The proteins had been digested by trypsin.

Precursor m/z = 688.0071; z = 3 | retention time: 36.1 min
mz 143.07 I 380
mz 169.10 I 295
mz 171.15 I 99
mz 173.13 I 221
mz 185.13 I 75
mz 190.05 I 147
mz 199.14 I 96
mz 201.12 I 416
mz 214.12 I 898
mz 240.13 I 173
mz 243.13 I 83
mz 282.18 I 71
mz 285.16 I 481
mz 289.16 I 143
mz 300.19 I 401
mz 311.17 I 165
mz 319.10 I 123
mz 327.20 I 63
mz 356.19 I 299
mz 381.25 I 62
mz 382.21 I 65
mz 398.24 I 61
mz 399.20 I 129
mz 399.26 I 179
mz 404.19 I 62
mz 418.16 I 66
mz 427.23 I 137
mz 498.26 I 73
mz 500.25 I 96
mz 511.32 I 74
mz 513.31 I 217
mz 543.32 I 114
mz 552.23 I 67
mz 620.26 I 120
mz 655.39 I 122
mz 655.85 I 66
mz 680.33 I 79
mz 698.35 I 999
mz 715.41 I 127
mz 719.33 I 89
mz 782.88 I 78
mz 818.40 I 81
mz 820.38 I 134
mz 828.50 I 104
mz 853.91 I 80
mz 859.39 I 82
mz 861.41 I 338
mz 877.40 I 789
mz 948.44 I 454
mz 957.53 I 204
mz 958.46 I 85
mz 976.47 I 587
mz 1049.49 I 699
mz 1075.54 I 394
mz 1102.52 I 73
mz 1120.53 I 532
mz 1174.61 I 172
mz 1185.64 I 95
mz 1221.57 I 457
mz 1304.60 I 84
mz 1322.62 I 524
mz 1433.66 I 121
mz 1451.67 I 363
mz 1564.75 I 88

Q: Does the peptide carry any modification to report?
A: No reportable modification.

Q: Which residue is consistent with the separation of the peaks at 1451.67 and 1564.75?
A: Delta = 113.08; match: leucine or isoleucine (L/I) (residue mass 113.08).

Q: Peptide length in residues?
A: 21 residues long.

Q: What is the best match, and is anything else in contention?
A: AAAAAAALETTATSYPTTHDK [confident]

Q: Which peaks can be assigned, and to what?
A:
185.13 int(AL)
214.12 b(3)
243.13 int(LE)
285.16 b(4)
327.20 int(AAAL)
356.19 b(5)
399.20 y(3)
427.23 b(6)
500.25 y(4)
680.33 y(6)-H2O
698.35 y(6)
782.88 y(14) 2+
818.40 y(15) 2+
853.91 y(16) 2+
861.41 y(7)
948.44 y(8)
958.46 b(20) 2+
1049.49 y(9)
1102.52 y(10)-H2O
1120.53 y(10)
1221.57 y(11)
1304.60 y(12)-H2O
1322.62 y(12)
1433.66 y(13)-H2O
1451.67 y(13)
1564.75 y(14)

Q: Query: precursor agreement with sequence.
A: The calculated m/z comes out at 688.0078, for an error of -1.0 ppm.

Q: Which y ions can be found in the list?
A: y3, y4, y6, y7, y8, y9, y10, y11, y12, y13, y14, y15 and y16.

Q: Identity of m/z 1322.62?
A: The m/z 1322.62 peak is y(12), meaning the last 12 residues (TTATSYPTTHDK), charge 1+.

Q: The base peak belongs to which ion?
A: m/z 698.35 is labelled y(6), which refers to the last 6 residues (PTTHDK), charge 1+.